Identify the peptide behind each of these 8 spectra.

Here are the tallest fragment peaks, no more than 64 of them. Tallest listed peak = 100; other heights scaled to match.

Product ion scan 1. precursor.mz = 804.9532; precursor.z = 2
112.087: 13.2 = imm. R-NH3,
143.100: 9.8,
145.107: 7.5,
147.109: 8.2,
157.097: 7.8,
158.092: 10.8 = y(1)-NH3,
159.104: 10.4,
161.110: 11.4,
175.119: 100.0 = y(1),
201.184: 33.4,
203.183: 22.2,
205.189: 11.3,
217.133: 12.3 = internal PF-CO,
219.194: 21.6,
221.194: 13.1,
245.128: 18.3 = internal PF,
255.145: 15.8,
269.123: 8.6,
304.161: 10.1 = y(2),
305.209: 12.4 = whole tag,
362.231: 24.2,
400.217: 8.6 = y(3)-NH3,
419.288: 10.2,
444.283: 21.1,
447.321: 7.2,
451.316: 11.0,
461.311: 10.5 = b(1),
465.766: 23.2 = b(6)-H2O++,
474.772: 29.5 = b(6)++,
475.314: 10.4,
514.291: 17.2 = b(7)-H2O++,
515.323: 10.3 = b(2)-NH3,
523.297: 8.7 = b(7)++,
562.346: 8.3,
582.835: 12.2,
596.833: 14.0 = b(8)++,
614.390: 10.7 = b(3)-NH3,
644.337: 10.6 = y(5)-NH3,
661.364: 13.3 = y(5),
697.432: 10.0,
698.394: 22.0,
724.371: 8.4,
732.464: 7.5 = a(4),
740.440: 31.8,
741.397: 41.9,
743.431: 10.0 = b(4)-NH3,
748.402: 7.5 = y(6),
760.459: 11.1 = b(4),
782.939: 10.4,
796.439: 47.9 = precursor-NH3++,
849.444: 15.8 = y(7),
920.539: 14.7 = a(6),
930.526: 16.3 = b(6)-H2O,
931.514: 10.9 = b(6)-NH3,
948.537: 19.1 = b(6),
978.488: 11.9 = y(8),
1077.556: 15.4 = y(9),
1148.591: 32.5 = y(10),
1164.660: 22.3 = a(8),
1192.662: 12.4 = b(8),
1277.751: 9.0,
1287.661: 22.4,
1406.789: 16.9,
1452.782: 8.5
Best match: [iTRAQ8plex]-RAVETSPFLER (0.99)
PTMs: an iTRAQ 8-plex tag on the N-terminus | Intensity explained: 56% | Bond coverage: 10 of 10 | Protein match: Heat shock protein 90 (Q5DK78) | Taxon: Phaeodactylum tricornutum | Precursor neutral mass: 1607.892 Da | Order not shown by the fragments: none

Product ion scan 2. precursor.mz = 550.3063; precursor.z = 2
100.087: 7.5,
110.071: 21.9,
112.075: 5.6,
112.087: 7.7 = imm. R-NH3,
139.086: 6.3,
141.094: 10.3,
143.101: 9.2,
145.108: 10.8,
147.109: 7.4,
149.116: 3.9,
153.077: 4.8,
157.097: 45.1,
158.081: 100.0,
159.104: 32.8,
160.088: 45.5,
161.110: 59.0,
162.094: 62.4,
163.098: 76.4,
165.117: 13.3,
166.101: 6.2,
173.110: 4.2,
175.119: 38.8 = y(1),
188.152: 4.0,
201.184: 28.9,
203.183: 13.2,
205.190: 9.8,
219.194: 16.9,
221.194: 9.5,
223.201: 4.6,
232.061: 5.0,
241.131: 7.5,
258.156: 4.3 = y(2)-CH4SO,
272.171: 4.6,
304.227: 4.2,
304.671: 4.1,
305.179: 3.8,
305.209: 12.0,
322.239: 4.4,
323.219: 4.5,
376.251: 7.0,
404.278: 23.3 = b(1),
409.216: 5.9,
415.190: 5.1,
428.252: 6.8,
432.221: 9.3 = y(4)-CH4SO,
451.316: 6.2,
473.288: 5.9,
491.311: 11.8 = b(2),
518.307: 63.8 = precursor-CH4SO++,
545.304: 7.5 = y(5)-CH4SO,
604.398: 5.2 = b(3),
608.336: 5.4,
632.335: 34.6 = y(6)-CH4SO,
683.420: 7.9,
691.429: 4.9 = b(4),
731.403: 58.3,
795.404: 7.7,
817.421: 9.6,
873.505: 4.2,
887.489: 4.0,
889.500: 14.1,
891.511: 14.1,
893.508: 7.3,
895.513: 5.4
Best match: [iTRAQ8plex]-VSLSSM[Oxidation]R (0.90)
PTMs: an iTRAQ 8-plex tag on the N-terminus and oxidation on M6 | Intensity explained: 20% | Bond coverage: 5 of 6 | Protein match: RanBP2-type domain-containing protein (PHATRDRAFT_47697, B7G4K7) | Taxon: Phaeodactylum tricornutum | Precursor neutral mass: 1098.598 Da | Order not shown by the fragments: S5-M6

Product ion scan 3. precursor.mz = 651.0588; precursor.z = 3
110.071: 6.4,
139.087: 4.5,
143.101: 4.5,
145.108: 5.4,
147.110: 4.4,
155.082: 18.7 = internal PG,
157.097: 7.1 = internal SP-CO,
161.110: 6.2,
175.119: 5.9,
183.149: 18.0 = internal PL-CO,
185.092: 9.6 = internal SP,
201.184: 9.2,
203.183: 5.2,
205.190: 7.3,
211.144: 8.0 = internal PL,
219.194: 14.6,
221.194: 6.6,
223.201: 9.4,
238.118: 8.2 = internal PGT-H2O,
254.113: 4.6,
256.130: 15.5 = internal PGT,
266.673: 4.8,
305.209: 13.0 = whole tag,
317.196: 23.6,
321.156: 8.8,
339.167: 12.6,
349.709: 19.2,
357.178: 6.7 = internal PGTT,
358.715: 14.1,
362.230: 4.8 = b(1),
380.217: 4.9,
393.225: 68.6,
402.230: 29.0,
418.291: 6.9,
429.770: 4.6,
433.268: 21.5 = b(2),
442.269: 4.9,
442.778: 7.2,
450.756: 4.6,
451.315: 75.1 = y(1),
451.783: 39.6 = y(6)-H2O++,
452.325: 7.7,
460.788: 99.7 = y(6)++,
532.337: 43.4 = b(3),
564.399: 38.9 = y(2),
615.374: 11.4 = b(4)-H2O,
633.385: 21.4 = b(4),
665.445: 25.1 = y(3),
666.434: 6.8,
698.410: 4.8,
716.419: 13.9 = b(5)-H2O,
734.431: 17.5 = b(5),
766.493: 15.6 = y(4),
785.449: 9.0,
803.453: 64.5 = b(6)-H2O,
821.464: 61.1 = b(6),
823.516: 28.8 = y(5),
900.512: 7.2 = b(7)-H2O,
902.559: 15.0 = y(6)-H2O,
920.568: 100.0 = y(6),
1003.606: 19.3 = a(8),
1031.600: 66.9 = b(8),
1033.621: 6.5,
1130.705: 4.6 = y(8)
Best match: [iTRAQ8plex]-GAVTTSPLPGTTLK[iTRAQ8plex] (0.99)
PTMs: an iTRAQ 8-plex tag on the N-terminus and an iTRAQ 8-plex tag on K14 | Intensity explained: 72% | Bond coverage: 12 of 13 | Protein match: G domain-containing protein (PHATRDRAFT_40200, B7GAR9) | Taxon: Phaeodactylum tricornutum | Precursor neutral mass: 1950.155 Da | Order not shown by the fragments: P7-L8

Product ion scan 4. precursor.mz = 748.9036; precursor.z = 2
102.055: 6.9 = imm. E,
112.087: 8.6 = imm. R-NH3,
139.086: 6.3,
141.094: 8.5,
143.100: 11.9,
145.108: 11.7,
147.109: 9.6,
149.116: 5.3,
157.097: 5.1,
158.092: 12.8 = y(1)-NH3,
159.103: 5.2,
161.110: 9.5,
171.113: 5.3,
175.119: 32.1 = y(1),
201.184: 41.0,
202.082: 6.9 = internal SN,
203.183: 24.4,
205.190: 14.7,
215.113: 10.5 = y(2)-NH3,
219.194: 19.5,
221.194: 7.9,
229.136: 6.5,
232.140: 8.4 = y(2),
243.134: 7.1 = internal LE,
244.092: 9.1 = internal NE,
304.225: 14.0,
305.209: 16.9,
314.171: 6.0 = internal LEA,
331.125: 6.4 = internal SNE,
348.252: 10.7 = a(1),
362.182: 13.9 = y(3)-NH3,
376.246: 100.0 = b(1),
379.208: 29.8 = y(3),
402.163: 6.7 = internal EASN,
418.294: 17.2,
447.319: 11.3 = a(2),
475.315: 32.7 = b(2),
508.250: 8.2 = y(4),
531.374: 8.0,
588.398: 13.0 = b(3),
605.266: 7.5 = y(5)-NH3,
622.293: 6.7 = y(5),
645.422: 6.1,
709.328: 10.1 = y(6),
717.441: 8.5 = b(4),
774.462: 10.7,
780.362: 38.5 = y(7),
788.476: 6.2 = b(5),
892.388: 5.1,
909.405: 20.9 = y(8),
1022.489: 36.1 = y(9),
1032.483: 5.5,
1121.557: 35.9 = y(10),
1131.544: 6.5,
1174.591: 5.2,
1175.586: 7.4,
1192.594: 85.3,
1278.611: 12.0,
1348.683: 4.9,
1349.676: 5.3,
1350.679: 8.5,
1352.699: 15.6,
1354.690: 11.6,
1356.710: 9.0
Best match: [iTRAQ8plex]-AVLEASNEFGR (0.99)
PTMs: an iTRAQ 8-plex tag on the N-terminus | Intensity explained: 53% | Bond coverage: 10 of 10 | Protein match: NAD(P) transhydrogenase, mitochondrial (PHATRDRAFT_23552, B7GC36) | Taxon: Phaeodactylum tricornutum | Precursor neutral mass: 1495.793 Da | Order not shown by the fragments: none

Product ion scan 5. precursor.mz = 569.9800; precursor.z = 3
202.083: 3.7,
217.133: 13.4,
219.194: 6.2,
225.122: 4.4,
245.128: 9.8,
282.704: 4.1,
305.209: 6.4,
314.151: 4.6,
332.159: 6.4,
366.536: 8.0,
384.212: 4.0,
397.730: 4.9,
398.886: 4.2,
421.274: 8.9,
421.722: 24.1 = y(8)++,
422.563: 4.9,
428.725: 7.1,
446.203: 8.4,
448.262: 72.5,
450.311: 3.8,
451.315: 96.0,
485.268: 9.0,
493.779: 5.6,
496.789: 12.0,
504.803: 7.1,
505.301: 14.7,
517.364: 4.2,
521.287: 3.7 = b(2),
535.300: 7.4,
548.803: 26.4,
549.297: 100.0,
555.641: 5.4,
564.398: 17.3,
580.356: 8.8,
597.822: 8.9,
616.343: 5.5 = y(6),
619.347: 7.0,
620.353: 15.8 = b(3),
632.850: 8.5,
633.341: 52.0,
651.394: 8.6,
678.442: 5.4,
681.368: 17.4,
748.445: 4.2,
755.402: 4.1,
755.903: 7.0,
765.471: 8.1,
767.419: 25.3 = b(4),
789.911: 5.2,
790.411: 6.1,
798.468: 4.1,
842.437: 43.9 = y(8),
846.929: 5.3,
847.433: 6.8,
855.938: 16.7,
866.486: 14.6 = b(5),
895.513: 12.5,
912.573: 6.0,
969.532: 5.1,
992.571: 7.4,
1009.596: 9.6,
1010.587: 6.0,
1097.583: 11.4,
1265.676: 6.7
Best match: [iTRAQ8plex]-SEVFVPESLSGPR (0.90)
PTMs: an iTRAQ 8-plex tag on the N-terminus | Intensity explained: 15% | Bond coverage: 5 of 12 | Protein match: L domain-like protein (PHATRDRAFT_49670, B7GBE3) | Taxon: Phaeodactylum tricornutum | Precursor neutral mass: 1706.918 Da | Order not shown by the fragments: S1-E2, P6-E7, S8-R13

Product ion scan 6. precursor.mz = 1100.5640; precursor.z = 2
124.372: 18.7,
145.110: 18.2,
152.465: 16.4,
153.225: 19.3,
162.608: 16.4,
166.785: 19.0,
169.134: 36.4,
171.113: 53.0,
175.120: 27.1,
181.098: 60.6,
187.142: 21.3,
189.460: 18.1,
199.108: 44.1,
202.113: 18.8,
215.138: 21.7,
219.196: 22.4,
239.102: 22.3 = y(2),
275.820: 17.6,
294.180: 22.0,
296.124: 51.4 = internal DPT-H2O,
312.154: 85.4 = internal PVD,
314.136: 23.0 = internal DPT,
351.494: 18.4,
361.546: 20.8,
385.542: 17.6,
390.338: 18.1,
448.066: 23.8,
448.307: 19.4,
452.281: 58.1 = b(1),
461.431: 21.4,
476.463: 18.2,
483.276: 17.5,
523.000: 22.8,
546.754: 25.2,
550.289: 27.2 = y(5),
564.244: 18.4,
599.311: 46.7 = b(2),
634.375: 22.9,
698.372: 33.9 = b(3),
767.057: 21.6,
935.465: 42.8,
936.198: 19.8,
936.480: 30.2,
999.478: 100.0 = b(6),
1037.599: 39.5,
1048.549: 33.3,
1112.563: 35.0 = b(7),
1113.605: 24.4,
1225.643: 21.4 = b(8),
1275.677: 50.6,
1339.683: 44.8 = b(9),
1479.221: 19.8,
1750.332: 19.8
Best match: [iTRAQ8plex]-FM[Oxidation]VGEDLLNPVDPTLGY (0.99)
PTMs: an iTRAQ 8-plex tag on the N-terminus and oxidation on M2 | Intensity explained: 35% | Bond coverage: 9 of 16 | Protein match: 2-hydroxyacid dehydrogenase (PHATRDRAFT_48946, B7G8Z0) | Taxon: Phaeodactylum tricornutum | Precursor neutral mass: 2199.113 Da | Order not shown by the fragments: G4-D6, P10-D12, P13-L15, G16-Y17

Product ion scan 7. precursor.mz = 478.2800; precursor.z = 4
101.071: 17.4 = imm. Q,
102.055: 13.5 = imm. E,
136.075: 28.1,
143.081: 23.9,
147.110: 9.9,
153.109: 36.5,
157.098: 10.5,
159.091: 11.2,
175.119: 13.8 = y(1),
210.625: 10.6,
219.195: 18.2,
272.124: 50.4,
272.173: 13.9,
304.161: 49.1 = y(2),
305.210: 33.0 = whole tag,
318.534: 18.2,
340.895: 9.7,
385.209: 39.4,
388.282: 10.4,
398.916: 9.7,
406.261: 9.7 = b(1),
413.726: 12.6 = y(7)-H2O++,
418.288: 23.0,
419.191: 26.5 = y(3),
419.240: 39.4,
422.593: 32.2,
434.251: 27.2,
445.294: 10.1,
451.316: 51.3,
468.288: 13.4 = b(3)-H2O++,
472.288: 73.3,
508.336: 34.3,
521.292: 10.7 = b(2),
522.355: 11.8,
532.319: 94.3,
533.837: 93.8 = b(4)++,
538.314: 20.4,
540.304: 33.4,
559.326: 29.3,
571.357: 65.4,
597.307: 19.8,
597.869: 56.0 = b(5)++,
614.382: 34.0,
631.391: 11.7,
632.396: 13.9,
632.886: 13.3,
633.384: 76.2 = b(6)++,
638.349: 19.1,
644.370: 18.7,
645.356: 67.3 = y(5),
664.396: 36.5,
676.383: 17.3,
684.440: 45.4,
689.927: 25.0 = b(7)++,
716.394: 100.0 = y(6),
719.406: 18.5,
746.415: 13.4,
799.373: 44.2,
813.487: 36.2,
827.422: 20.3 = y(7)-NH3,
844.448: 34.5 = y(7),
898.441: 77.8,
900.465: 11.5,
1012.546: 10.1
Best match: [iTRAQ8plex]-TDK[iTRAQ8plex]LQALIDER (0.90)
PTMs: an iTRAQ 8-plex tag on the N-terminus and an iTRAQ 8-plex tag on K3 | Intensity explained: 34% | Bond coverage: 9 of 10 | Protein match: CSC1/OSCA1-like N-terminal transmembrane domain-containing protein (PTTT1_LOCUS23289, A0A8J9SW76) | Taxon: Phaeodactylum tricornutum | Precursor neutral mass: 1909.091 Da | Order not shown by the fragments: K3-L4

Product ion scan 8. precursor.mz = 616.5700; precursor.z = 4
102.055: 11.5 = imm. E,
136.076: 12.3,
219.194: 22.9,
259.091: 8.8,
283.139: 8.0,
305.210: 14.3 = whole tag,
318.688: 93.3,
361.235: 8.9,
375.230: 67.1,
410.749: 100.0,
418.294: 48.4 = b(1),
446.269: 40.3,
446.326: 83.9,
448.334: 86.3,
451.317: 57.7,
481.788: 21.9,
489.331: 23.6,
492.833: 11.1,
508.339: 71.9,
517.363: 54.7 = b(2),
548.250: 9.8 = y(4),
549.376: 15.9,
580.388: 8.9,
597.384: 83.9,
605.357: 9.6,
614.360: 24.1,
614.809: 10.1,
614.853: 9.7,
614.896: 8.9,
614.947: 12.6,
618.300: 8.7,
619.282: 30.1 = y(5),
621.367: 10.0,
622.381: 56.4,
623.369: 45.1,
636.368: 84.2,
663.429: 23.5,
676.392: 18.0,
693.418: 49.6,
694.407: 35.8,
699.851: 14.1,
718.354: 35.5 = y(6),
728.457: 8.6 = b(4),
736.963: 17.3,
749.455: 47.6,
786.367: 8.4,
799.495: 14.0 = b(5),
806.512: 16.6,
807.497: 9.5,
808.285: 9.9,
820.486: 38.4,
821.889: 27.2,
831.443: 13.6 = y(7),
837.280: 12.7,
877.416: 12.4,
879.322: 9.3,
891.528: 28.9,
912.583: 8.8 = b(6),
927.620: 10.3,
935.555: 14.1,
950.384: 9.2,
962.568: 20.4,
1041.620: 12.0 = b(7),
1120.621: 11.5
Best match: [iTRAQ8plex]-LVPNALELSM[Oxidation]DEIVAM[Oxidation]EPR (0.90)
PTMs: an iTRAQ 8-plex tag on the N-terminus, oxidation on M10 and oxidation on M16 | Intensity explained: 14% | Bond coverage: 10 of 18 | Protein match: Nitrate reductase (Q5EZ46) | Taxon: Phaeodactylum tricornutum | Precursor neutral mass: 2462.251 Da | Order not shown by the fragments: P3-N4, L8-E12, M16-R19

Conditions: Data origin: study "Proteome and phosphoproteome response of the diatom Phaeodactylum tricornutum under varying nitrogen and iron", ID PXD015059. In terms of species, the sample is from Phaeodactylum tricornutum. Enzymatic digestion was performed using trypsin. Source instrument: LTQ Orbitrap Velos.